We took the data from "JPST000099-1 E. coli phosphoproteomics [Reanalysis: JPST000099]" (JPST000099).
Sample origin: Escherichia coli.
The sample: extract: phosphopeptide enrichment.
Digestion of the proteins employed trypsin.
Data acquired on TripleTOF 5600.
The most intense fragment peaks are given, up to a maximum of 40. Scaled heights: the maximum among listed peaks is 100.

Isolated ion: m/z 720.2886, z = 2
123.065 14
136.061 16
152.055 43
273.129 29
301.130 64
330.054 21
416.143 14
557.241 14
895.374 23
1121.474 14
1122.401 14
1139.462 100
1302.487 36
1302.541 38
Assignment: HYDEDEEFAER [good]
Modified residues: none
Formula: C61H82N16O25
Mass error: -0.7 ppm
Bond coverage: 3 of 10
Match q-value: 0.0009
Protein match: Arginine--tRNA ligase (argS, Q8XCH2)
Location: 199-209
Observed mass: 1438.563 Da
Order not shown by the fragments: D3-E4, D5-R11
Marked peaks: 895.374 (y7), 1139.462 (y9), 1302.487 (y10), 301.130 (b2), 1122.401 (y9-NH3)